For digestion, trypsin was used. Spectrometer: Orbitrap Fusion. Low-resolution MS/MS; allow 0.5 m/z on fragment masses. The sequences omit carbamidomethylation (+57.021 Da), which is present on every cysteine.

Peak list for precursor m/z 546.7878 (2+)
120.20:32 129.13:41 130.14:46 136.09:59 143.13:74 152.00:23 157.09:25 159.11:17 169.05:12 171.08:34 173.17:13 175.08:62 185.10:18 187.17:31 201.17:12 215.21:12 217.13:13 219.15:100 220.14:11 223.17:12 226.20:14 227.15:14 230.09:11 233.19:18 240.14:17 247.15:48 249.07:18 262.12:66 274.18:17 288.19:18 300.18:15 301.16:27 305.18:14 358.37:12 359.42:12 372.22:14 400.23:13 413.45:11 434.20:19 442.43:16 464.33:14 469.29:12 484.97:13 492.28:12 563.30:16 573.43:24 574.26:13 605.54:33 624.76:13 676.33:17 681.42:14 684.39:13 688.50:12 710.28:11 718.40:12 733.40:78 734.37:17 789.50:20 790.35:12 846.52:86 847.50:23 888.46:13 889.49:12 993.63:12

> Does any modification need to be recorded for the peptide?
No, there is none to report.

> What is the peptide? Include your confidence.
- VFLGELGDSR: almost certain

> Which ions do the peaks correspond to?
175.08 -> y1, 262.12 -> y2, 434.20 -> y4, 274.18 -> y5^2+, 676.33 -> y6, 733.40 -> y7, 846.52 -> y8, 993.63 -> y9, 247.15 -> b2, 157.09 -> y1-H2O, 219.15 -> a2, 120.20 -> imm. F, 734.37 -> y7 M+1, 847.50 -> y8 M+1

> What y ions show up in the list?
y1, y2, y4, y5, y6, y7, y8 and y9.